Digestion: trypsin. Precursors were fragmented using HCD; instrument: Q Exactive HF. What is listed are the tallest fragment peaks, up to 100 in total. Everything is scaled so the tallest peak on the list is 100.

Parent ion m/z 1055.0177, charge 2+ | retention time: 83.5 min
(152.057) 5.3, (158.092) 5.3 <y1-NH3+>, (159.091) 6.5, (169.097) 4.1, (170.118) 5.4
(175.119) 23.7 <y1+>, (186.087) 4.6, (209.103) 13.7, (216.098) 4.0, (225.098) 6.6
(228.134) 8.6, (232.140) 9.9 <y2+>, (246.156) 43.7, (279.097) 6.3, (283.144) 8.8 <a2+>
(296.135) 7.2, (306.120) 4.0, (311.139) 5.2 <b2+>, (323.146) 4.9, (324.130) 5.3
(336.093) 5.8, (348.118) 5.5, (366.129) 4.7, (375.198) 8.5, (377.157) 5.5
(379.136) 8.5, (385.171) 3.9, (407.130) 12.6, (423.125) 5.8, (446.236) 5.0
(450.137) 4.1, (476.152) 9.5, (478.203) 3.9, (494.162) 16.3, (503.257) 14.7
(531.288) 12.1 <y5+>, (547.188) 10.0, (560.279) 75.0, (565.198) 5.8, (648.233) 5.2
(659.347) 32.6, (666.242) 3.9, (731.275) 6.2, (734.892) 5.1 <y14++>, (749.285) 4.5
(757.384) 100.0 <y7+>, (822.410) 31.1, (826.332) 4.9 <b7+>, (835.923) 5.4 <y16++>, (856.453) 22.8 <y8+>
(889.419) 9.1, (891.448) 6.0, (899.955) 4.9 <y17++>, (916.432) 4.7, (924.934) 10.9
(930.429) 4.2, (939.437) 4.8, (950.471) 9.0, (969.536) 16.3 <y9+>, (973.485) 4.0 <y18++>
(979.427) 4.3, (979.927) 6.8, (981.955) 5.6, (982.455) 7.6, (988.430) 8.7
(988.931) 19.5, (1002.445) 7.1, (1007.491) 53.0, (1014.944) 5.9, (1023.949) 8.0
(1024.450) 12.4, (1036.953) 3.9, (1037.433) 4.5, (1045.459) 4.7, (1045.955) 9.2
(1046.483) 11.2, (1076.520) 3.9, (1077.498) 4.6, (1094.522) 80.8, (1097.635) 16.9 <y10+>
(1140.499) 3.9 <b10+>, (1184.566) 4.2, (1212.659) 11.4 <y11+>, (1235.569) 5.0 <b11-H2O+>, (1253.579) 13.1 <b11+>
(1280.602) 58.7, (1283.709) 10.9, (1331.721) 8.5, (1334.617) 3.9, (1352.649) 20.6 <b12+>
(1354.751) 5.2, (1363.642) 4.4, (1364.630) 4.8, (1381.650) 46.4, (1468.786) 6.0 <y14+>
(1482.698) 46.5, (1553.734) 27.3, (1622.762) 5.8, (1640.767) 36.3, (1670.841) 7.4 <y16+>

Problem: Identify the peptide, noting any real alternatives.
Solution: YFQSDNAADKLVPEGIEGR
Estimated confidence: 99%
Competing matches: none